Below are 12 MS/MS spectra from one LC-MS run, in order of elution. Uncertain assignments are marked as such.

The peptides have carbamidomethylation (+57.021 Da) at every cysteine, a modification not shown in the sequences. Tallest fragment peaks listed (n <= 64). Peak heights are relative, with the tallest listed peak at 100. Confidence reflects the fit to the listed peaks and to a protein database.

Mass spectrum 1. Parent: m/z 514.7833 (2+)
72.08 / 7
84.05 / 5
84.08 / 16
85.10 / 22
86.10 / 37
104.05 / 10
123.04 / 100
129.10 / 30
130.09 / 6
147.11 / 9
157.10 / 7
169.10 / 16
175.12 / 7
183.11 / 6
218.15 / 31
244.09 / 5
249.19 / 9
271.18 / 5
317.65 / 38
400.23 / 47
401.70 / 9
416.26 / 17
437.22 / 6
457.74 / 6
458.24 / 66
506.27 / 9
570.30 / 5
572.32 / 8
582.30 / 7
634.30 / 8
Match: unassigned
Observed mass: 1027.552 Da

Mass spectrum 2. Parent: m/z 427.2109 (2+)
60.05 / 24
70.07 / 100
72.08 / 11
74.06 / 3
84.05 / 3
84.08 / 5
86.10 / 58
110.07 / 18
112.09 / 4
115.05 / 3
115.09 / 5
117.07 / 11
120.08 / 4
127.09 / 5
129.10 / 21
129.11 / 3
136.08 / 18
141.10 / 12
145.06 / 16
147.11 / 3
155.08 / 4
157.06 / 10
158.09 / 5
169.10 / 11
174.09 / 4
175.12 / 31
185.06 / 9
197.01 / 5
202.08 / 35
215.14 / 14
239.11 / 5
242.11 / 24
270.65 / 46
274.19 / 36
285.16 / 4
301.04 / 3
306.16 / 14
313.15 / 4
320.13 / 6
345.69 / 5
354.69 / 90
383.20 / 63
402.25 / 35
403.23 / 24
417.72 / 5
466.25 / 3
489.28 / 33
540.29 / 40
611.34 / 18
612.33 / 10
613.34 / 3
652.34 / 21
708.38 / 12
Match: SNYSGGIR
Certainty: 0.80
Runners-up: other, probability 0.20
Observed mass: 852.407 Da
Assigned peaks: Imm-L/I = 86.10; b2 = 202.08; y4 = 402.25; y5 = 489.28; y1 = 175.12; a1 = 60.05; y6 = 652.34; Imm-Y = 136.08; b2-NH3 = 185.06; y1-NH3 = 158.09; a2 = 174.09; Imm-R-NH3 = 112.09

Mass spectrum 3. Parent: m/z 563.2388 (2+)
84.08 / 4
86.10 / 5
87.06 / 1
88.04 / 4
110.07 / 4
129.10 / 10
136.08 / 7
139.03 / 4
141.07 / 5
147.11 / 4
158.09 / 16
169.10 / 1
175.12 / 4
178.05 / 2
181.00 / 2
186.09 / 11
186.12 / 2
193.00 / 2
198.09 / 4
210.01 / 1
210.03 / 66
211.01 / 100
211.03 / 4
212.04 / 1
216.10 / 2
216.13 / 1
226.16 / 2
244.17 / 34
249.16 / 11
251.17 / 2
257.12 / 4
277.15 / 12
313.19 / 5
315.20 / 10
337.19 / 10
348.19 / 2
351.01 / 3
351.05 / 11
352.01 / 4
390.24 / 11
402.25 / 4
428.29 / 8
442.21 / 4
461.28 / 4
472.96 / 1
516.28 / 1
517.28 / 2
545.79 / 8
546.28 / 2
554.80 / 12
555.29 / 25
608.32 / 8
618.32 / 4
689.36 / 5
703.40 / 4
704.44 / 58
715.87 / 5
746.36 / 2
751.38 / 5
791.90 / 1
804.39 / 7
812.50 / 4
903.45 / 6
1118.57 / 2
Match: unidentified
Observed mass: 1124.463 Da

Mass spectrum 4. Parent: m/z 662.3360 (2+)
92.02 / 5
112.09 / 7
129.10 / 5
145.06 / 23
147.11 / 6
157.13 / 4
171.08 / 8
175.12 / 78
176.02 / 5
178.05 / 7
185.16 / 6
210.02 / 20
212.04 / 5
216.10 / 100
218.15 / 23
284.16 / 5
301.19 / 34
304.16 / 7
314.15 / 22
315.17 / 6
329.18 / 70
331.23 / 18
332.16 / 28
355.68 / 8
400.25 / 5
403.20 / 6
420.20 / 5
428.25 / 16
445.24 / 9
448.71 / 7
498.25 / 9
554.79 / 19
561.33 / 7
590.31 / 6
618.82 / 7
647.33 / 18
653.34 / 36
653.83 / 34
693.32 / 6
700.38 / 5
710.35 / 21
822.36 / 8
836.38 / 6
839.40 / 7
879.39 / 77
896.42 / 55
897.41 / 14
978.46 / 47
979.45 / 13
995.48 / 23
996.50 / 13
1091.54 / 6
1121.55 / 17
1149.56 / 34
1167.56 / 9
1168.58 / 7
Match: unknown
Observed mass: 1322.657 Da

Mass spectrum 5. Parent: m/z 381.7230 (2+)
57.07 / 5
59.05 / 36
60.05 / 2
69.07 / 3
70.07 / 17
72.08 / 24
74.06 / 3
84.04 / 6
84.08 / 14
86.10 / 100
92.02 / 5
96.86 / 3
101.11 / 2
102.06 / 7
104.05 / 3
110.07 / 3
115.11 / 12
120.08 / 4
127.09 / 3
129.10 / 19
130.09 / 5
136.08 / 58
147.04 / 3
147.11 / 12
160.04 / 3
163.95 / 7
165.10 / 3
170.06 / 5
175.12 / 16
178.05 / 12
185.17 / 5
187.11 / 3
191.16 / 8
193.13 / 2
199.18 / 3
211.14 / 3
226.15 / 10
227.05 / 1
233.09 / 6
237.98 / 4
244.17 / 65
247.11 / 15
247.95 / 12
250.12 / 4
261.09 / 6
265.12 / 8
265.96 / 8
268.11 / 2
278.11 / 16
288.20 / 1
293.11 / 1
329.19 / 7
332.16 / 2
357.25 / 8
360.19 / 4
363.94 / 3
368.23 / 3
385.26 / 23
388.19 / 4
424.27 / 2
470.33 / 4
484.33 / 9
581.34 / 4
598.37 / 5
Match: no reliable match
Observed mass: 761.431 Da

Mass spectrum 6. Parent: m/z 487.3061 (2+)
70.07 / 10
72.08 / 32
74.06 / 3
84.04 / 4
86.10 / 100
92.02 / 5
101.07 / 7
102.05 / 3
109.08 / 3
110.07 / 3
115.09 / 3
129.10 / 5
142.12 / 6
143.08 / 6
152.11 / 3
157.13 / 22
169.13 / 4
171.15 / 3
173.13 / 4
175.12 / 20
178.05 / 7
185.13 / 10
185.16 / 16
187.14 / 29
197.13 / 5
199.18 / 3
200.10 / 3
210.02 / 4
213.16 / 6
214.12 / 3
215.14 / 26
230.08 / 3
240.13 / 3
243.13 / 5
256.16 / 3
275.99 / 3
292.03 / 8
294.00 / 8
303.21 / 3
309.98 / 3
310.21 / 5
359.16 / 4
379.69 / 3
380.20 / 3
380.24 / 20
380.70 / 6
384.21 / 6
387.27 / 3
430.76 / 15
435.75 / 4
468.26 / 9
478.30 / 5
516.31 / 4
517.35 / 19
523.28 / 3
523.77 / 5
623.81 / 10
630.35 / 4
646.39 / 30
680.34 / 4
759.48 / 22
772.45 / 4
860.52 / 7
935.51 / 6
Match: LTIETIKR
Certainty: 0.95
Modified residues: none
Theoretical neutral mass: 972.5968 Da
Precursor mass error: +0.9 ppm
Matched intensity: 54%
Source protein: Enoyl-[acyl-carrier-protein] reductase [NADH] (fabV, Q9HZP8)
Protein's organism: Pseudomonas aeruginosa
Observed mass: 972.598 Da
Order not shown by the fragments: T5-I6
Assigned peaks: Imm-L/I = 86.10; y5 = 646.39; a2 = 187.14; b2 = 215.14; y6 = 759.48; y6²⁺ = 380.24; y1 = 175.12; y4 = 517.35; y7²⁺ = 430.76; y7 = 860.52; b2-H2O = 197.13; b3-H2O = 310.21; int(IE) = 243.13; parent-H2O²⁺ = 478.30; Imm-E-H2O = 84.04; Imm-E = 102.05; y2 = 303.21; Imm-T = 74.06

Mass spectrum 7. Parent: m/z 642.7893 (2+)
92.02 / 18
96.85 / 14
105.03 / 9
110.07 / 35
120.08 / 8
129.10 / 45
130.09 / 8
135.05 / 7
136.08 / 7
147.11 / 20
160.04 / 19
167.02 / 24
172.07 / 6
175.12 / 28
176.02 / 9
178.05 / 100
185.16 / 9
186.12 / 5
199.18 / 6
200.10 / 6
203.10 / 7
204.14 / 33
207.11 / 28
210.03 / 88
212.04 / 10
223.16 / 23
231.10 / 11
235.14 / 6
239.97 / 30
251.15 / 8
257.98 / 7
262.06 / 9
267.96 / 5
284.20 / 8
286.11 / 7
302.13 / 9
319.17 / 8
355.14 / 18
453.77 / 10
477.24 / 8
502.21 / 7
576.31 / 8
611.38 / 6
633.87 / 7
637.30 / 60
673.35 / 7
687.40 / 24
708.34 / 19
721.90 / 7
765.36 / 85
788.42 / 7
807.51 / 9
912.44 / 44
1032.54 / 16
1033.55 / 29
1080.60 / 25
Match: SMPGFM(ox)DLASGR
Certainty: 0.40
Runners-up: other, probability 0.60
Observed mass: 1283.564 Da
Assigned peaks: y7 = 765.36; y8 = 912.44; y1 = 175.12; Imm-F = 120.08; y3 = 319.17; b5-H2O = 502.21

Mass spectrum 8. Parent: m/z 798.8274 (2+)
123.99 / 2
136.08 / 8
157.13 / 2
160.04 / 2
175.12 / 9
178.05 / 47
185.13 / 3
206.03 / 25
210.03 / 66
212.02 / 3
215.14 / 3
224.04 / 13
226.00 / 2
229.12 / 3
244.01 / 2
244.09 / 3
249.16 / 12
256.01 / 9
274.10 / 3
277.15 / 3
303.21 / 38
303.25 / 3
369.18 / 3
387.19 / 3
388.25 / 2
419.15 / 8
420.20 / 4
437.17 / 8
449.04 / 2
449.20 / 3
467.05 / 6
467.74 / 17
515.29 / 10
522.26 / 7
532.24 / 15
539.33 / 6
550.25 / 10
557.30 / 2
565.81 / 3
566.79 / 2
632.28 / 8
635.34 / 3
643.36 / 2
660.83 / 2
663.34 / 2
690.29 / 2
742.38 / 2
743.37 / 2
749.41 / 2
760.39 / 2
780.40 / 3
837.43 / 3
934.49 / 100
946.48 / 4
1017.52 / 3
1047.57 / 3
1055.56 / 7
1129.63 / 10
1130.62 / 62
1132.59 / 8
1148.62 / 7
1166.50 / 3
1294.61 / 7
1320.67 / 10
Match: unknown
Observed mass: 1595.640 Da
A peptide near this m/z would explain some peaks: IYGDTIPGHQPDKR (2+), giving y1 = 175.12; b2 = 277.15; y2 = 303.21; b4 = 449.20; y4 = 515.29; b5 = 550.25; b6 = 663.34; b7 = 760.39; y7 = 837.43; y8 = 934.49; y9 = 1047.57; y10 = 1148.62; b12 = 1294.61; y12 = 1320.67

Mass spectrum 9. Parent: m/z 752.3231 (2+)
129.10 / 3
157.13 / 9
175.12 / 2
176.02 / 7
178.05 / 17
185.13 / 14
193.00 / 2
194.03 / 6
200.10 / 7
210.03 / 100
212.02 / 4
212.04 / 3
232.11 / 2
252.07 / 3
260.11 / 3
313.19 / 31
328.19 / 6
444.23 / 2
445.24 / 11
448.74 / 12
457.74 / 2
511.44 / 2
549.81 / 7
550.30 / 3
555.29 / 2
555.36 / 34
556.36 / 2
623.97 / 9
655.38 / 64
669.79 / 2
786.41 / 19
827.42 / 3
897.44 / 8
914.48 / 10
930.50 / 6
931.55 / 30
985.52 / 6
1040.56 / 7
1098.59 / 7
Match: unassigned
Observed mass: 1502.632 Da

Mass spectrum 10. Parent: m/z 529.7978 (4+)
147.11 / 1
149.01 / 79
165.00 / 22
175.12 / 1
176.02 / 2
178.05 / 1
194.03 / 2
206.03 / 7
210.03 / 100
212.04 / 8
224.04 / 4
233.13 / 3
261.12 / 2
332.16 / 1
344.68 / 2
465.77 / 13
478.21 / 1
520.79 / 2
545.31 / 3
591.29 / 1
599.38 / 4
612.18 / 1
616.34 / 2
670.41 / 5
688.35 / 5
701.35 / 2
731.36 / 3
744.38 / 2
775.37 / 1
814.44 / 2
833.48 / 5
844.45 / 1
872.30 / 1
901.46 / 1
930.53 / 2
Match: none found
Observed mass: 2115.162 Da

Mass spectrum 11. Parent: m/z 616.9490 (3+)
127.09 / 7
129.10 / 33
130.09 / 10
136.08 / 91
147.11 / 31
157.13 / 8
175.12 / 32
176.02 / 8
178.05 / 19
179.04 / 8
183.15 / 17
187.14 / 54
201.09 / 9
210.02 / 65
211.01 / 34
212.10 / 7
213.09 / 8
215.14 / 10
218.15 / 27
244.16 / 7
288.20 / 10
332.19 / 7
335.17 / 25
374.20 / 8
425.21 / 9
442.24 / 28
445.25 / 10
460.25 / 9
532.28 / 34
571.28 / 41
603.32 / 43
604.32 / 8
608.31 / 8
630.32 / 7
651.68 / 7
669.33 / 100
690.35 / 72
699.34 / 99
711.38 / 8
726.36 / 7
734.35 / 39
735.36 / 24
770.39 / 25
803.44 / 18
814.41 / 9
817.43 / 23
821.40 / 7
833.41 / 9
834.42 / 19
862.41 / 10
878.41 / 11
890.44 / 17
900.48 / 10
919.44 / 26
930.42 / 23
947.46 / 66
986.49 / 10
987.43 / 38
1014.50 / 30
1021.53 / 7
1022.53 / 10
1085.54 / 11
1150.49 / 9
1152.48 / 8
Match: no confident match
Observed mass: 1847.825 Da
A peptide near this m/z would explain some peaks: YRAEVDVGGPLSASGNVR (3+), giving y1 = 175.12; y4 = 445.25; y6 = 603.32; y7 = 690.35; b6 = 734.35; y8 = 803.44; b7 = 833.41; b8 = 890.44; b9 = 947.46

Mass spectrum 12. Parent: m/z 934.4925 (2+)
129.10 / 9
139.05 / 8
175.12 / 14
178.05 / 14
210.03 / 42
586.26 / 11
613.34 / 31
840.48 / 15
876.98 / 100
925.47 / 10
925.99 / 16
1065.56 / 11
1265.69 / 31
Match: DGWQVTVLEARPQVGGR
Certainty: 0.90
Modified residues: none
Theoretical neutral mass: 1866.9700 Da
Precursor mass error: +0.2 ppm
Matched intensity: 70%
Source protein: Tryptophan 2-monooxygenase (PA0421, Q9I692)
Protein's organism: Pseudomonas aeruginosa
Observed mass: 1866.970 Da
Order not shown by the fragments: G2-V5, T6-E9, A10-R11, P12-G16
Assigned peaks: y16²⁺ = 876.98; y6 = 613.34; y12-NH3 = 1265.69; parent-NH3²⁺ = 925.99; y8 = 840.48; y1 = 175.12; b5 = 586.26

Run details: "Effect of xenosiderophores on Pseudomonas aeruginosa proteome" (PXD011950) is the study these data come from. The origin of the sample is Pseudomonas aeruginosa PAO1. The study asks how Pseudomonas aeruginosa changes its proteome when it senses siderophores made by other microbes (xenosiderophores). PAO1 was grown under iron starvation with or without different xenosiderophores, and cell lysates were analysed by shotgun proteomics in biological triplicates. Sample conditions: strain: PAO1; material: cell lysate; medium: iron-starvation medium. The digest was prepared with trypsin. The mass spectrometer used for acquisition was Q Exactive.